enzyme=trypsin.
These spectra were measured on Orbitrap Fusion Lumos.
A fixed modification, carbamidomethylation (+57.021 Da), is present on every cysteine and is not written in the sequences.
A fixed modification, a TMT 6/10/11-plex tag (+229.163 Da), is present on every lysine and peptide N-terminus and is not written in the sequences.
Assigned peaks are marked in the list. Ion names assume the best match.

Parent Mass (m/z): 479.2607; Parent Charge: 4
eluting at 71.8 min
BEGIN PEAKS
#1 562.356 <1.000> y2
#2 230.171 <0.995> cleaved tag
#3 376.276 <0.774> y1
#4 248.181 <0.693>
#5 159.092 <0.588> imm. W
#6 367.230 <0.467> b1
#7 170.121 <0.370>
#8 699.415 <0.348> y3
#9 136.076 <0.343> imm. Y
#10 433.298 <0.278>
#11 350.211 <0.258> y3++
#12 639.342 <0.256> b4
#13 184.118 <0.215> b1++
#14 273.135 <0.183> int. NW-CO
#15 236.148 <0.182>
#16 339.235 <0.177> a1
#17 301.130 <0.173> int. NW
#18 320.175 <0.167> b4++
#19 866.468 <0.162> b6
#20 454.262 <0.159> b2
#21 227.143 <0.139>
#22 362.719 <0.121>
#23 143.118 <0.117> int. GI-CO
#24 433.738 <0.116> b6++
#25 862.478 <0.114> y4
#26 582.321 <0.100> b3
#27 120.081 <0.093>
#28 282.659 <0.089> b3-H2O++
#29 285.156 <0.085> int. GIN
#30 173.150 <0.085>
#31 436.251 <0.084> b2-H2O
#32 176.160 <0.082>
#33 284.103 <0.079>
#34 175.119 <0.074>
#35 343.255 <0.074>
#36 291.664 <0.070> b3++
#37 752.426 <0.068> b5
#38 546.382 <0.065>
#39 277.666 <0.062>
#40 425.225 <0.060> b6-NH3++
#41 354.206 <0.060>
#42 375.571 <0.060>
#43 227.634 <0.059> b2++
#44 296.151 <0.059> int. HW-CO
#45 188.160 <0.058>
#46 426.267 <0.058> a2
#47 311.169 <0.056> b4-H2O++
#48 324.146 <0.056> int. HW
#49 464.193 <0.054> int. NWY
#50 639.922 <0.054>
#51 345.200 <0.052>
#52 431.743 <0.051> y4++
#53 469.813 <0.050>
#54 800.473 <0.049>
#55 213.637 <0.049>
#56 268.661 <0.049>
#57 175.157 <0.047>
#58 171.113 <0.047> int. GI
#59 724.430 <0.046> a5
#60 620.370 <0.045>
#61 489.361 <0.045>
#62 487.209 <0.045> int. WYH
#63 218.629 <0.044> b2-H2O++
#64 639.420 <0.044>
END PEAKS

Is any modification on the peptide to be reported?
No, nothing to report.

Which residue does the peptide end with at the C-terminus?
K (lysine).

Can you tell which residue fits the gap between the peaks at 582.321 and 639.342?
The gap comes to 57.021. The residue that fits is glycine (G), residue mass 57.021.

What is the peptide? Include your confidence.
HSQGINWYHWK
Probability correct: 99%

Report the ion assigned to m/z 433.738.
That peak, m/z 433.738, is b6++: the first 6 residues (HSQGIN), charge 2+.

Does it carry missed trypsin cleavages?
There are none.

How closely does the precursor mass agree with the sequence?
The deviation from the calculated m/z of 479.2598 is +1.8 ppm.

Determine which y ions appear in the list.
y1, y2, y3 and y4.